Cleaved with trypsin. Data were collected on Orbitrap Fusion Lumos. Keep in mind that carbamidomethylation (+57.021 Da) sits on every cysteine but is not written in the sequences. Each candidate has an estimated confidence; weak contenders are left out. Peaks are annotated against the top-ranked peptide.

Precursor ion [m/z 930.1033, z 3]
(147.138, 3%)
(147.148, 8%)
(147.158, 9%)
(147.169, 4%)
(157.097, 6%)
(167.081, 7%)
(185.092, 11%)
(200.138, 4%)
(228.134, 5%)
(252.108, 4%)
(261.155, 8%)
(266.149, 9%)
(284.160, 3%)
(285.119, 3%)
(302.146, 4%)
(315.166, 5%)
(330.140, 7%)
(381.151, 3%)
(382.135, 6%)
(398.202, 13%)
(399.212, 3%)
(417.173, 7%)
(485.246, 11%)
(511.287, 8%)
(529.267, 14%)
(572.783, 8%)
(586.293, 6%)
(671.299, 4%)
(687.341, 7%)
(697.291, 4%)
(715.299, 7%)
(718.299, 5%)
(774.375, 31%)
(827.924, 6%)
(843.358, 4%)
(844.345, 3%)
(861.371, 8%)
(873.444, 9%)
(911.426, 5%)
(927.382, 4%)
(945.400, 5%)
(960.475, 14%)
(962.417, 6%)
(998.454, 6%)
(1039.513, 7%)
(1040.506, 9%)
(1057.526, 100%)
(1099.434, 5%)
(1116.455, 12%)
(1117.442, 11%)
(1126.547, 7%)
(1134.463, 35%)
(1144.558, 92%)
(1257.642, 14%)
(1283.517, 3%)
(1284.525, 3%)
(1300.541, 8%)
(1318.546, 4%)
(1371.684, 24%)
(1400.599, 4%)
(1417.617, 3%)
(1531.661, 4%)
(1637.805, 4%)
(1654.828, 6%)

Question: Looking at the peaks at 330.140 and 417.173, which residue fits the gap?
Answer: The spacing comes out at 87.033. That corresponds to serine (S), residue mass 87.032.

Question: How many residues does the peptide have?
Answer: Peptide length = 29 residues.

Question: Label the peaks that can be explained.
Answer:
* 261.155 = y2
* 485.246 = y4
* 586.293 = y5
* 687.341 = y6
* 774.375 = y7
* 873.444 = y8
* 960.475 = y9
* 1057.526 = y10
* 529.267 = y10^2
* 1144.558 = y11
* 572.783 = y11^2
* 1257.642 = y12
* 1371.684 = y13
* 1654.828 = y16
* 827.924 = y16^2
* 330.140 = b4
* 417.173 = b5
* 861.371 = b10
* 962.417 = b11
* 1134.463 = b13
* 1318.546 = b15
* 1417.617 = b16
* 1531.661 = b17
* 1039.513 = y10-H2O
* 1040.506 = y10-NH3
* 1126.547 = y11-H2O
* 1637.805 = y16-NH3
* 715.299 = b9-H2O
* 843.358 = b10-H2O
* 844.345 = b10-NH3
* 1116.455 = b13-H2O
* 1117.442 = b13-NH3
* 1300.541 = b15-H2O
* 1400.599 = b16-NH3
* 302.146 = a4
* 157.097 = internal PS-CO
* 167.081 = internal PS-H2O
* 185.092 = internal PS
* 200.138 = internal NI-CO
* 228.134 = internal NI
* 252.108 = internal HN
* 266.149 = internal PSV-H2O
* 284.160 = internal PSV
* 315.166 = internal NIS
* 398.202 = internal PSVN
* 511.287 = internal PSVNI

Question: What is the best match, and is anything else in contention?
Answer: TGGNSGGTTQTGDPSVNISPSVSTTSHNK 0.99

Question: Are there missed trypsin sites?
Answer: No missed cleavages.

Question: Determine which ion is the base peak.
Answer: The annotation at m/z 1057.526 is y10, which stands for the last 10 residues (PSVSTTSHNK), charge 1+.

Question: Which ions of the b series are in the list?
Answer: b4, b5, b10, b11, b13, b15, b16 and b17.

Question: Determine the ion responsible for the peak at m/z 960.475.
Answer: The peak at m/z 960.475 is y9: the last 9 residues (SVSTTSHNK), charge 1+.